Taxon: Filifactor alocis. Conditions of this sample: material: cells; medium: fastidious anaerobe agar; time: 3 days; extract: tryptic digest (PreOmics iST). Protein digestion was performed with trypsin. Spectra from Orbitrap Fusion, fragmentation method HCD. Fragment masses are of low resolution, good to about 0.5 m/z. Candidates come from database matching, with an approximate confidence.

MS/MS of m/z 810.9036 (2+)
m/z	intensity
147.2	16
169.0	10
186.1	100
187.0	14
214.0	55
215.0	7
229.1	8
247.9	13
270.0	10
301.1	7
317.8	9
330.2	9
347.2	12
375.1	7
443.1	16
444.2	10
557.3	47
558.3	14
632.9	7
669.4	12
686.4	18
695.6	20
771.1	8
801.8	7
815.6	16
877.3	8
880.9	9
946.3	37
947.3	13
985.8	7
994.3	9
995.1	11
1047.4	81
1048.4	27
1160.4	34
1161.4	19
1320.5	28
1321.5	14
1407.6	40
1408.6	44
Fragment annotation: 186.1 -> a2, 1047.4 -> y9, 214.0 -> b2, 557.3 -> y5, 1408.6 -> y12 13C, 1407.6 -> y12, 946.3 -> y8, 1160.4 -> y10, 1320.5 -> y11, 1048.4 -> y9 13C, 686.4 -> y6, 147.2 -> y1, 815.6 -> y7, 443.1 -> b4-H2O, 558.3 -> y5 13C, 1321.5 -> y11 13C, 947.3 -> y8 13C, 347.2 -> y3, 669.4 -> y6-NH3, 330.2 -> y3-NH3, 301.1 -> b3, 801.8 -> precursor-H2O^2
Interpretation: NVSC[Carbamidomethyl]LTMEEPISIK
Probability correct: 0.99
PTMs: carbamidomethylation on C4
Molecular formula: C68H117N17O24S2
Calculated mass: 1619.7899 Da
Precursor mass error: +1.7 ppm
Intensity explained: 78%
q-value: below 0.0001
Taxon: Filifactor alocis
Residues whose order the peaks leave open: N1-V2, P10-I11, S12-I13